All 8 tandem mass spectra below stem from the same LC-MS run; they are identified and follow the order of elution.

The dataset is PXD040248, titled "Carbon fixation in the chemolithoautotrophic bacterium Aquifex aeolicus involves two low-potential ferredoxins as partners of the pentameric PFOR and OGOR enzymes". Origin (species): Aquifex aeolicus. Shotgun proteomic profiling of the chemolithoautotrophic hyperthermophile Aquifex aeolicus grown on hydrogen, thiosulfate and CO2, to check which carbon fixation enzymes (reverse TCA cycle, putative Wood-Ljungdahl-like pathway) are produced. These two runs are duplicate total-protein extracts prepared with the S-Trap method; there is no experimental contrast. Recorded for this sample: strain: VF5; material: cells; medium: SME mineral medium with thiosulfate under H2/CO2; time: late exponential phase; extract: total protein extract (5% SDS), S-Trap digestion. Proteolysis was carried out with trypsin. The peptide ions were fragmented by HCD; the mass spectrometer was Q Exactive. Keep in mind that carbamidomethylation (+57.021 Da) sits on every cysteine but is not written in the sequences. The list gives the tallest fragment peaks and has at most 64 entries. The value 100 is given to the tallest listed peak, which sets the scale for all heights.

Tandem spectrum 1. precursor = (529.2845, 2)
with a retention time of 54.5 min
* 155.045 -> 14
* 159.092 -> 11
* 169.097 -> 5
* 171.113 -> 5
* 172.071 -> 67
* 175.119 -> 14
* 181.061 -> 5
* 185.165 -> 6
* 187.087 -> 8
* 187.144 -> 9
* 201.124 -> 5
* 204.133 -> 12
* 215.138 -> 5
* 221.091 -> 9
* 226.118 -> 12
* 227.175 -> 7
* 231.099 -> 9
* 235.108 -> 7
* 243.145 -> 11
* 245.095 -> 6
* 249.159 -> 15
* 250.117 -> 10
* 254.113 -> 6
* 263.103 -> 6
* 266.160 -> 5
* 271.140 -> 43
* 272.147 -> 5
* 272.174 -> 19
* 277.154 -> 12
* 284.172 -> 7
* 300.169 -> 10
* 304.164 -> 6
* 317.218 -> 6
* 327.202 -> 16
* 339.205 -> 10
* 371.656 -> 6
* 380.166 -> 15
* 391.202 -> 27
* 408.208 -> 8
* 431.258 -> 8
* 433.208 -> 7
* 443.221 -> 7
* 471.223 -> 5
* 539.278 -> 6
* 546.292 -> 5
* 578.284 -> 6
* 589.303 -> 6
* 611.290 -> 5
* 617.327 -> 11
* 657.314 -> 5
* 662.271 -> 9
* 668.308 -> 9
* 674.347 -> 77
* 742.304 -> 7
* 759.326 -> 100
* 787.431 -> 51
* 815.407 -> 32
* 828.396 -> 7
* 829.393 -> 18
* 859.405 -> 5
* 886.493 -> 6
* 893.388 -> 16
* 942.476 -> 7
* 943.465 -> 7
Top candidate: GNVLGADNLGK, 0.99
Mods: none | Matched intensity: 38% | Backbone bonds with an ion: 8 of 10 | Protein: RNA 3'-terminal phosphate cyclase (rtcA, O66884) | Organism: Aquifex aeolicus
Peak identities: y7+ 674.347; b2+ 172.071; y8+ 787.431; b3+ 271.140; internal NVL 327.202; b2-NH3+ 155.045; y2+ 204.133; a3+ 243.145; y6+ 617.327; y4+ 431.258; y9+ 886.493; y3+ 317.218; b3-NH3+ 254.113; y7-NH3+ 657.314; y5+ 546.292

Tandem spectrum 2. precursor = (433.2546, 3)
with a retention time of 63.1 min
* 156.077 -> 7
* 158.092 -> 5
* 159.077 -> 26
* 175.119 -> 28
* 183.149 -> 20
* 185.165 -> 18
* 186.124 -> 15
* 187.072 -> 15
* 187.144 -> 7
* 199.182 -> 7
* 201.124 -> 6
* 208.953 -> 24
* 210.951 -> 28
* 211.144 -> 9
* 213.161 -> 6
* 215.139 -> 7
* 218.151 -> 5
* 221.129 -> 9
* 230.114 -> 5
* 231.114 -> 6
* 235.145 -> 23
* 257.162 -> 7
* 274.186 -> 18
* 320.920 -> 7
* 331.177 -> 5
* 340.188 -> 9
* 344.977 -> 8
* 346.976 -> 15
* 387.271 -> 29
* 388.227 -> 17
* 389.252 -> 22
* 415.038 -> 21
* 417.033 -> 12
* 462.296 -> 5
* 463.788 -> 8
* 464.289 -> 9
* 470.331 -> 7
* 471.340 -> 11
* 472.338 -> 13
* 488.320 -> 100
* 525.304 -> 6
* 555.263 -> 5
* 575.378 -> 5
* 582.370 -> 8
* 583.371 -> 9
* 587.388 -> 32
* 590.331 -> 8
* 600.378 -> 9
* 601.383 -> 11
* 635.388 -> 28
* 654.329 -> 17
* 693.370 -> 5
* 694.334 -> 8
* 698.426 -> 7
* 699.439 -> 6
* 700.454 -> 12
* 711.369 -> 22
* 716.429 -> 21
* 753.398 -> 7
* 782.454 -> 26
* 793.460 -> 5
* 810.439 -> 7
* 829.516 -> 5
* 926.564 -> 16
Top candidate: GEGKPIEVTLVR, 0.99
Mods: none | Matched intensity: 51% | Backbone bonds with an ion: 9 of 11 | Protein: Carboxyl-terminal protease (prc, O66985) | Organism: Aquifex aeolicus
Peak identities: y4+ 488.320; y5+ 587.388; y3+ 387.271; y1+ 175.119; a2+ 159.077; b7+ 711.369; y6+ 716.429; internal PI-CO 183.149; internal LV-CO 185.165; y2+ 274.186; y8+ 926.564; b2+ 187.072; internal GK 186.124; y8++ M+1 464.289; internal PI 211.144; internal PIE 340.188; y8++ 463.788; internal TL 215.139; y6-H2O+ 698.426; internal TL-CO 187.144; y2-NH3+ 257.162; b8+ 810.439; internal VT 201.124; internal LV 213.161; y1-NH3+ 158.092; y7+ 829.516

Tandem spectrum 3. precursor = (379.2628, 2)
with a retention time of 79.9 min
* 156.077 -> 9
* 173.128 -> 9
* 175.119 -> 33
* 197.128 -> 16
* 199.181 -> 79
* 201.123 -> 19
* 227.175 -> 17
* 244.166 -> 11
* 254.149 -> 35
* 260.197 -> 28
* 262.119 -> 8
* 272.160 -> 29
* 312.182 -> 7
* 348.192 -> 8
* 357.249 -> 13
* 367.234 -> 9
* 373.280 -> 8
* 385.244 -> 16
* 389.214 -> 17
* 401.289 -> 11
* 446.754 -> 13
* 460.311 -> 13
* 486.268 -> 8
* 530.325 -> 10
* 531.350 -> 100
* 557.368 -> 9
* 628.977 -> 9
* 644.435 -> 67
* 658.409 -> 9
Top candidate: ILASLLK, 0.99
Mods: none | Matched intensity: 71% | Backbone bonds with an ion: 5 of 6 | Protein: Flagellar motor switch protein FliG (fliG, O66891) | Organism: Aquifex aeolicus
Peak identities: y5+ 531.350; a2+ 199.181; y6+ 644.435; internal LAS-H2O 254.149; internal LAS 272.160; y2+ 260.197; internal SL 201.123; b2+ 227.175; b4+ 385.244; y4+ 460.311; a4+ 357.249; b4-H2O+ 367.234; internal SL-CO 173.128; y3+ 373.280

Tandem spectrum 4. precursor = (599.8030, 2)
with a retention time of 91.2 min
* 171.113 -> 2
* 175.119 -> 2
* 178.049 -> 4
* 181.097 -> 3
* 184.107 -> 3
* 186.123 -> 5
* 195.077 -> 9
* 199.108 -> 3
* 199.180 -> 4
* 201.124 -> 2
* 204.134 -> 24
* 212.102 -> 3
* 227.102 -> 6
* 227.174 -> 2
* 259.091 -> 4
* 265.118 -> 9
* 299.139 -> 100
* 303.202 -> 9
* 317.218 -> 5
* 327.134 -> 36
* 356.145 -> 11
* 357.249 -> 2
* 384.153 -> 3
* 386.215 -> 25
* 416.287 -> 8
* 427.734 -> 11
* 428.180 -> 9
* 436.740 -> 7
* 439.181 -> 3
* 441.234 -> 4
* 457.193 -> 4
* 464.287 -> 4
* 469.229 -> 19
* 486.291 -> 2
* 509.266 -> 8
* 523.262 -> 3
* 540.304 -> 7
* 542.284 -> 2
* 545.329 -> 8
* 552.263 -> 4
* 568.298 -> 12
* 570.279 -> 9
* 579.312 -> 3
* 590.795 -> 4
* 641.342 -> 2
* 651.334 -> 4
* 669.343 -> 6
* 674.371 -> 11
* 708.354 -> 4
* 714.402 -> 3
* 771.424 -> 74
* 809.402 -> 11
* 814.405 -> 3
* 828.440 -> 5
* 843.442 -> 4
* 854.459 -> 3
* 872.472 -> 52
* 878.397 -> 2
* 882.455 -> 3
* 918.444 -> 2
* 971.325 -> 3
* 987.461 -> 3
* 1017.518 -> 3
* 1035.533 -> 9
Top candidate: YYTPEELVGK, 0.99
Mods: none | Matched intensity: 78% | Backbone bonds with an ion: 8 of 9 | Protein: Methionine--tRNA ligase (metG', O66738) | Organism: Aquifex aeolicus
Peak identities: a2+ 299.139; y7+ 771.424; y8+ 872.472; b2+ 327.134; y7++ 386.215; y2+ 204.134; internal PEEL 469.229; internal PEELV 568.298; y8-H2O++ 427.734; internal PEE 356.145; y6+ 674.371; internal YT 265.118; y9+ 1035.533; y3+ 303.202; b3+ 428.180; y5+ 545.329; y9-H2O++ 509.266; y4+ 416.287; y8++ 436.740; internal PE 227.102; y2-H2O+ 186.123; internal TPEE 457.193; internal EE 259.091; p-H2O++ 590.795; y8-H2O+ 854.459; internal TP 199.108; internal TP-H2O 181.097; y9-H2O+ 1017.518; internal TP-CO 171.113; b7-H2O+ 878.397

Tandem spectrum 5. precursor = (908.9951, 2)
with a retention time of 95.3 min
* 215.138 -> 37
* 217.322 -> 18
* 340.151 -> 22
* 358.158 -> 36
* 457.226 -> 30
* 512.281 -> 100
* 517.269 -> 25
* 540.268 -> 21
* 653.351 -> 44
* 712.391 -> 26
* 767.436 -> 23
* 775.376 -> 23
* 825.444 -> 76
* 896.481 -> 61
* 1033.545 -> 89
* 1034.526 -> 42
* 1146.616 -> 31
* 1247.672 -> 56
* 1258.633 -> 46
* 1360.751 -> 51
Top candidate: EIDVLTIHAPLTHETK, 0.90
Mods: none | Matched intensity: 65% | Backbone bonds with an ion: 7 of 15 | Protein: D-3-phosphoglycerate dehydrogenase (serA, O67741) | Organism: Aquifex aeolicus
Peak identities: y9+ 1033.545; y7+ 825.444; y8+ 896.481; y11+ 1247.672; y12+ 1360.751; b6-H2O+ 653.351; a2+ 215.138; b3+ 358.158; y10+ 1146.616; b4+ 457.226; y9++ 517.269; b3-H2O+ 340.151

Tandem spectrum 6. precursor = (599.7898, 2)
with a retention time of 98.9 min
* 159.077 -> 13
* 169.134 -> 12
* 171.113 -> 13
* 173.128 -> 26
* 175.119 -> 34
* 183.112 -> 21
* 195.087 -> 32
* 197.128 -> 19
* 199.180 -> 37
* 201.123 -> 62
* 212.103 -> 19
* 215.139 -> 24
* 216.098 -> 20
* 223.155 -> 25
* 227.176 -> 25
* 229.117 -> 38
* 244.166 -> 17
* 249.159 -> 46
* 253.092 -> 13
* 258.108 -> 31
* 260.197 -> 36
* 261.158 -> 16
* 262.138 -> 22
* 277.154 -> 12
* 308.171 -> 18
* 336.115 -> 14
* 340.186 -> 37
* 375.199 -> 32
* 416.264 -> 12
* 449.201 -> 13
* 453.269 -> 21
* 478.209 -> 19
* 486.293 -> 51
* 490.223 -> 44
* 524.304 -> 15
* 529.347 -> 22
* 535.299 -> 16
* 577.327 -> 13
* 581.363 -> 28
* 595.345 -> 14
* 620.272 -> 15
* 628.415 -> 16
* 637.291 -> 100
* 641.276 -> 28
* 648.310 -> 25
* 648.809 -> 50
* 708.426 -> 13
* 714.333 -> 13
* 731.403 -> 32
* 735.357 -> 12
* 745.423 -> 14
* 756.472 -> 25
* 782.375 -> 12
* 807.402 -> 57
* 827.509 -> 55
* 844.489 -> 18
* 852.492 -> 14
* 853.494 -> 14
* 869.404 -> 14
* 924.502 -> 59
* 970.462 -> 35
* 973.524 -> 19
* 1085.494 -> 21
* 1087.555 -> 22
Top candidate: LDYGIFDGGNK, 0.99
Mods: none | Matched intensity: 26% | Backbone bonds with an ion: 8 of 10 | Protein: CRISPR type III-associated protein domain-containing protein (aq_380, O66701) | Organism: Aquifex aeolicus
Peak identities: y6+ 637.291; a2+ 201.123; y8+ 807.402; y5+ 490.223; b2+ 229.117; y9+ 970.462; y4+ 375.199; y10+ 1085.494; y2+ 261.158; y6-NH3+ 620.272; b4+ 449.201

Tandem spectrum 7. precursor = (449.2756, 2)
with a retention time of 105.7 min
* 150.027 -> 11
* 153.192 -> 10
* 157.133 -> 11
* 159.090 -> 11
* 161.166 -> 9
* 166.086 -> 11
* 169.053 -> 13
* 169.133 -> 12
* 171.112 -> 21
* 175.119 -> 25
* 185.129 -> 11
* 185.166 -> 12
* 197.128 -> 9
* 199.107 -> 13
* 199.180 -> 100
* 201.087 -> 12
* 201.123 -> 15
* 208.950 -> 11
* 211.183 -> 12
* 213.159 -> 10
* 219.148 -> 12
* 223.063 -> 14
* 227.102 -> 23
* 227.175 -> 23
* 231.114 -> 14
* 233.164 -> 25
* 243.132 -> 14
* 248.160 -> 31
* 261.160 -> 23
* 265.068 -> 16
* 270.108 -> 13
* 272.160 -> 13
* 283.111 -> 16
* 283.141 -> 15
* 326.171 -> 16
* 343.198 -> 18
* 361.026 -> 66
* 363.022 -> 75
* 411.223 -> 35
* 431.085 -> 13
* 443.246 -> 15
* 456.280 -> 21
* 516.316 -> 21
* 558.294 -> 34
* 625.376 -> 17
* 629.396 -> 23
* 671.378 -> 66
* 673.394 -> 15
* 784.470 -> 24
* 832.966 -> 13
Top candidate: LLLFYTK, 0.99
Mods: none | Matched intensity: 29% | Backbone bonds with an ion: 5 of 6 | Protein: Mannosyltransferase A (mtfA, O67183) | Organism: Aquifex aeolicus
Peak identities: a2+ 199.180; y5+ 671.378; y3+ 411.223; y4+ 558.294; y2+ 248.160; y6+ 784.470; b2+ 227.175

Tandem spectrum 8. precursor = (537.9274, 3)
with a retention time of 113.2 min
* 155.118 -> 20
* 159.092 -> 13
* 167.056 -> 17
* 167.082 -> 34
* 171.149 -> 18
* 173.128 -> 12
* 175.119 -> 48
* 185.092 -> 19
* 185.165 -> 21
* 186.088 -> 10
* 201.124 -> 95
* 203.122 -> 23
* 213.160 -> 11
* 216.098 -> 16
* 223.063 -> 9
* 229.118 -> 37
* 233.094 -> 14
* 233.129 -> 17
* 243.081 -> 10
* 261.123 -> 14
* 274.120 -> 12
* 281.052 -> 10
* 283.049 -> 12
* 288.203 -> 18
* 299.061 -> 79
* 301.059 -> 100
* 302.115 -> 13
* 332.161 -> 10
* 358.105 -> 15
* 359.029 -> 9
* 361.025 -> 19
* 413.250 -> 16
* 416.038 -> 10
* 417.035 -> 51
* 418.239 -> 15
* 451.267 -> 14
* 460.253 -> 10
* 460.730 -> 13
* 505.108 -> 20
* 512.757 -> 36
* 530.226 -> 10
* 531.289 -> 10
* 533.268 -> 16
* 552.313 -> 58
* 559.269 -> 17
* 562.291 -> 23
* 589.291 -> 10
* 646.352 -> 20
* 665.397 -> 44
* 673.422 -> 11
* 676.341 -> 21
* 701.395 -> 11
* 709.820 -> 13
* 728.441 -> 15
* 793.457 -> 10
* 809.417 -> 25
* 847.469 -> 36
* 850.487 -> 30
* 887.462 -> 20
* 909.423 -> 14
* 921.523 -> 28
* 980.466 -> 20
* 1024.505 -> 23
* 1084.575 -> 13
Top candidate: EMDLVSQYLDKDR, 0.99
Mods: none | Matched intensity: 20% | Backbone bonds with an ion: 8 of 12 | Protein: Oxygen-independent coproporphyrinogen III oxidase (hemN, O67886) | Organism: Aquifex aeolicus
Peak identities: y1+ 175.119; y8++ 512.757; y6+ 809.417; y8+ 1024.505; y9++ 562.291; y11++ 676.341; y5+ 646.352; y4+ 533.268; y3+ 418.239; b3-H2O+ 358.105; a2+ 233.094; y7-NH3++ 460.730; b2-H2O+ 243.081
Looks chimeric with: VMSDPYAGQLTYIR (3+, m/z 538.60): y2+ 288.203; y3+ 451.267; b5+ 530.226; y4+ 552.313; y5+ 665.397; y6+ 793.457; y9+ 1084.575